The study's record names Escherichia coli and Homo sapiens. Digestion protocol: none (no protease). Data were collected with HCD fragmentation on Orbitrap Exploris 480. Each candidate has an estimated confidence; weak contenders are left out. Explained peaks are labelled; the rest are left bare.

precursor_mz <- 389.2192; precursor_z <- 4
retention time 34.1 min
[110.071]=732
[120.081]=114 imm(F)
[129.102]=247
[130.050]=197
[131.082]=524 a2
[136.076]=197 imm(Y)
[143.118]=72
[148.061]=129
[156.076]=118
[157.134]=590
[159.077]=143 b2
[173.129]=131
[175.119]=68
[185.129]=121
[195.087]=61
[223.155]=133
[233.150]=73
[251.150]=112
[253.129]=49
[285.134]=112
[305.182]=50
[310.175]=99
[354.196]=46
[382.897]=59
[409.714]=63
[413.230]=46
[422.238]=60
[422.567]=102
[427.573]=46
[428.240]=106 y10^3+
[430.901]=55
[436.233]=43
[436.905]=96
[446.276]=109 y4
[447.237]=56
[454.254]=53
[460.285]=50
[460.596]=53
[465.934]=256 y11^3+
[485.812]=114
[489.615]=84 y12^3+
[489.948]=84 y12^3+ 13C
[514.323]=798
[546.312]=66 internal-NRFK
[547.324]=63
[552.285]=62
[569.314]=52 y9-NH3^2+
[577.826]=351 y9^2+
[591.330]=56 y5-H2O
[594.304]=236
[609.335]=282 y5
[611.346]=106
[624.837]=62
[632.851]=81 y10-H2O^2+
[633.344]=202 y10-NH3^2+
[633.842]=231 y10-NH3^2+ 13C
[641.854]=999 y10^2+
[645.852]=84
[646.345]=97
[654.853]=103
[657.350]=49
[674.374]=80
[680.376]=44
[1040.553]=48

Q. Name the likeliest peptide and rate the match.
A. SAIQNRFKYARVT, 99%

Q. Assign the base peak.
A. It is y10^2+ at m/z 641.854: the last 10 residues (QNRFKYARVT), charge 2+.